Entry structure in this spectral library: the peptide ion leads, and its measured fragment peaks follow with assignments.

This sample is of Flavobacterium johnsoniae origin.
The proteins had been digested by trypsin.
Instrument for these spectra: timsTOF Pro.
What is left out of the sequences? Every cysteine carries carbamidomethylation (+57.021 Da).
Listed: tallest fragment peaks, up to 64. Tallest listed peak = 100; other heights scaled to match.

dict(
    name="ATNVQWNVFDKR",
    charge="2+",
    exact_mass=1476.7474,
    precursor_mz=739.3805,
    mz=[269.124, 287.135, 303.213, 358.210, 370.106, 386.201, 387.136, 403.229, 418.238, 487.265, 490.275, 496.252, 497.236, 512.240, 514.263, 527.268, 565.310, 588.326, 593.296, 629.282, 643.280, 644.818, 646.313, 658.333, 664.380, 683.317, 687.360, 689.386, 699.849, 700.339, 704.867, 730.872, 761.398, 769.362, 778.421, 790.358, 796.374, 896.422, 903.479, 913.452, 947.483, 959.541, 964.502, 974.533, 990.507, 1075.536, 1090.552, 1092.559, 1103.552, 1149.480, 1191.624, 1193.645, 1215.649, 1288.652, 1305.686, 1307.678, 1313.687, 1316.680, 1406.724, 1417.702, 1442.633, 1459.733, 1477.755, 1480.775],
    i=[2, 5, 9, 5, 1, 5, 7, 2, 4, 1, 1, 1, 3, 1, 5, 2, 7, 2, 1, 1, 1, 2, 1, 2, 5, 2, 2, 1, 2, 4, 4, 4, 3, 1, 16, 1, 1, 2, 3, 3, 2, 2, 25, 1, 7, 14, 1, 23, 1, 1, 11, 2, 1, 2, 14, 1, 3, 7, 2, 7, 2, 17, 100, 2],
    annotation=["b3-H2O+", "b3+", "y2+", "a4+", "", "b4+", "", "", "y3+", "", "", "b5-H2O+", "b5-NH3+", "", "b5+", "", "y4+", "", "", "", "", "y10-NH3++", "", "", "y5+", "b6-NH3+", "", "", "", "b6+", "", "p-NH3++", "y6-NH3+", "", "y6+", "", "b7-H2O+", "b8-NH3+", "", "b8+", "y7-NH3+", "", "y7+", "", "", "y8-NH3+", "", "y8+", "", "", "y9+", "", "", "y10-NH3+", "y10+", "", "", "", "y11+", "", "", "", "p+", ""]
)
Estimated probability: 99%